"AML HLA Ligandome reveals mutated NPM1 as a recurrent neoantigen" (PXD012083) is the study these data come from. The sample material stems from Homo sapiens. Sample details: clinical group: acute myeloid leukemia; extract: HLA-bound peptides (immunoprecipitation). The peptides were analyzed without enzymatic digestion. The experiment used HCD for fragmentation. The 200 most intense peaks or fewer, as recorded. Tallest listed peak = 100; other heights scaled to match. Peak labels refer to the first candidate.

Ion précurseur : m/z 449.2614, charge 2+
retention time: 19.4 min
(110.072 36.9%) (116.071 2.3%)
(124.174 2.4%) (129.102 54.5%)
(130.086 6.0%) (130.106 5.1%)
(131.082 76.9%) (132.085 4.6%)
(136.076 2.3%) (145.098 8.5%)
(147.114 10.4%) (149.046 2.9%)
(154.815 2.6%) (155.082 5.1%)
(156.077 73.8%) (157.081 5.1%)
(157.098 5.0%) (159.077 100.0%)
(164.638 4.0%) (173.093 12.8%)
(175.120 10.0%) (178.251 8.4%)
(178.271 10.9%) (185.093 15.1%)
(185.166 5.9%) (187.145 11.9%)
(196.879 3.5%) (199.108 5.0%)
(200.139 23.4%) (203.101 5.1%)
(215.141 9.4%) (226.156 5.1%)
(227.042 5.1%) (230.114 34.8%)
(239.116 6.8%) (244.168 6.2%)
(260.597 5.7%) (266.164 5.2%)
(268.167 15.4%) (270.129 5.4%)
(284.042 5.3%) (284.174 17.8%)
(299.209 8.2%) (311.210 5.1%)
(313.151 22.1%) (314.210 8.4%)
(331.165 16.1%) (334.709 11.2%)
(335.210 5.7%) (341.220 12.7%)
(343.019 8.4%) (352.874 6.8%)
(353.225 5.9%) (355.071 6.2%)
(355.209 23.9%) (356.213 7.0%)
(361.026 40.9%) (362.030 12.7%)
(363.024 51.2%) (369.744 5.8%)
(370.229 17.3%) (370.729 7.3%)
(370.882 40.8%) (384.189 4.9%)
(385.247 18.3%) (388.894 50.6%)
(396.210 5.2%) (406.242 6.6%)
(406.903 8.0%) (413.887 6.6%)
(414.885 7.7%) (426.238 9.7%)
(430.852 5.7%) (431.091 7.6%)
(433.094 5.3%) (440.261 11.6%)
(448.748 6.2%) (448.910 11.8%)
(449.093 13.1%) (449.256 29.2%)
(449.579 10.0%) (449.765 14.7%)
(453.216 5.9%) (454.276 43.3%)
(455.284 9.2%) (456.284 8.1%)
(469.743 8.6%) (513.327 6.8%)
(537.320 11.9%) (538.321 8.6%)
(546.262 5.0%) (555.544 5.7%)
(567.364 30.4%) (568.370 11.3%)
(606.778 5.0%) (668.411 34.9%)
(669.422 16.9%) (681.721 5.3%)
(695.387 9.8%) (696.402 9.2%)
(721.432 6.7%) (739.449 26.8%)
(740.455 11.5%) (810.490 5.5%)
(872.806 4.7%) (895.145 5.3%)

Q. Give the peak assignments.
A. 110.07 immonium H, 131.08 a2, 132.09 a2 isotope, 145.10 internal AT-CO, 155.08 internal AT-H2O, 156.08 y1, 157.08 y1 isotope, 159.08 b2, 173.09 internal AT, 187.15 internal TI-CO, 200.14 internal AK, 215.14 internal TI, 230.11 b3, 266.16 y2-H2O, 284.17 y2, 299.21 internal VAK, 313.15 b4-H2O, 314.21 internal TIV, 331.17 b4, 334.71 y6++, 335.21 y6++ isotope, 355.21 y3, 356.21 y3 isotope, 370.23 y7++, 370.73 y7++ isotope, 385.25 internal ATIV, 426.24 b5-H2O, 440.26 precursor-H2O++, 454.28 y4, 567.36 y5, 568.37 y5 isotope, 668.41 y6, 721.43 y7-H2O, 739.45 y7, 740.46 y7 isotope, 810.49 y8

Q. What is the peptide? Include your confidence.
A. {"SAATIVAKH": "99%"}

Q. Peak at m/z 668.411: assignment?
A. m/z 668.411 represents y6, namely the last 6 residues (TIVAKH), charge 1+.

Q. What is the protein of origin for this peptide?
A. Talin-1 (TLN1, Q9Y490), residues 1493 to 1501 (not unique: other genes encoding it, 1).